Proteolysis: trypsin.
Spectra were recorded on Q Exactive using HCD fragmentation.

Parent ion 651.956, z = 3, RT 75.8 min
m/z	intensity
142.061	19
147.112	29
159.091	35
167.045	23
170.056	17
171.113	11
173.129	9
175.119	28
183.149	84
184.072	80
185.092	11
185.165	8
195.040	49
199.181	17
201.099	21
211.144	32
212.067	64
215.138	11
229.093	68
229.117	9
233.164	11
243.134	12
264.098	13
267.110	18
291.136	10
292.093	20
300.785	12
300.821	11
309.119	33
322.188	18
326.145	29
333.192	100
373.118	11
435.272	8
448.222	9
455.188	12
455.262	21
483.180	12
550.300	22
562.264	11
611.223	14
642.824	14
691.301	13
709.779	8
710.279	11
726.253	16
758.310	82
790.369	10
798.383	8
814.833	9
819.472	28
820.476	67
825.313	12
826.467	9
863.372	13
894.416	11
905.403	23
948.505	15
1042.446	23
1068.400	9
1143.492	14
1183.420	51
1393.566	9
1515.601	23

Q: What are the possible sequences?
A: NNPLPDC(+57.02)THDVENDWK (confidence 90%)

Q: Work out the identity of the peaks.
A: 147.112 is y1 +K; 333.192 is y2 +W; 448.222 is y3 +D; 562.264 is y4 +N; 691.301 is y5 +E; 790.369 is y6 +V; 905.403 is y7 +D; 1042.446 is y8 +H; 1143.492 is y9 +T; 709.779 is y11^2 +DC(+57.02); 1515.601 is y12 +P; 758.310 is y12^2; 863.372 is y14^2 +PL; 229.093 is b2 +NN; 326.145 is b3 +P; 212.067 is b2-17; 309.119 is b3-17; 201.099 is a2; 183.149 is internal PL-28; 211.144 is internal PL; 229.117 is internal VE; 373.118 is internal PDC(+57.02); 611.223 is internal PDC(+57.02)TH; 726.253 is internal PDC(+57.02)THD; 159.091 is Imm-W; 710.279 is y11^2 isotope

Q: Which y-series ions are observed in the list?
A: y1, y2, y3, y4, y5, y6, y7, y8, y9, y11, y12 and y14.

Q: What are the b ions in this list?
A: b2 and b3.

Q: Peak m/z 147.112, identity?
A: m/z 147.112, ion y1, the last residue (K), charge 1+.